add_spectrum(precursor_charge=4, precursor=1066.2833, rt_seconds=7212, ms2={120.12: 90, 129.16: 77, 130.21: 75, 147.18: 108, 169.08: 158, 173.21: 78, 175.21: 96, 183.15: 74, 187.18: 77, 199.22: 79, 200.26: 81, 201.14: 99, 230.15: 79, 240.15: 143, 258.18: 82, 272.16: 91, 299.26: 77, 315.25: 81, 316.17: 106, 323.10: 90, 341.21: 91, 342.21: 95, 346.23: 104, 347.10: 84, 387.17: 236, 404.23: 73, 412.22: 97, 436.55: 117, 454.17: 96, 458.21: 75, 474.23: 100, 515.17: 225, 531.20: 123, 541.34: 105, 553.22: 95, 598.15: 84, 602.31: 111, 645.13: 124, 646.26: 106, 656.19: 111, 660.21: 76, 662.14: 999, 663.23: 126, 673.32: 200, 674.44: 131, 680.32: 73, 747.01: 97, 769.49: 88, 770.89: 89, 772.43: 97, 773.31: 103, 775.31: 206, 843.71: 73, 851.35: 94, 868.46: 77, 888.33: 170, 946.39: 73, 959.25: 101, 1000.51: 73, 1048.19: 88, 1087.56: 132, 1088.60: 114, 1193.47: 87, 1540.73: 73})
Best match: C[Pyro-carbamidomethyl]GDAQM[Oxidation]LLAEEQTQLAHLNNTAVTIPAATLSDLVAQQAQK
Conf.: 0.40
Precursor neutral mass: 4261.104 Da
Assignments:
129.16  y1-H2O
147.18  y1
183.15  b2-H2O
201.14  b2
258.18  y2-NH3 or b5 2+
316.17  b3
346.23  y3
387.17  b4
474.23  y4
515.17  b5
602.31  y5
645.13  b6-NH3
662.14  b6
663.23  b6 M+1
673.32  y6
770.89  y15 2+
772.43  y7
775.31  b7
868.46  y8-NH3
888.33  b8
959.25  b9
1000.51  y9
1087.56  y10
1088.60  y10 M+1
1540.73  y15

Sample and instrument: The biological source of the sample is Salmonella phage SPN3US. Sample details: material: cells; medium: M9CA medium with glucose. Enzymatic digestion was performed using trypsin. The mass spectrometer was Orbitrap Fusion Lumos. Expect fragment mass errors of up to 0.5 m/z.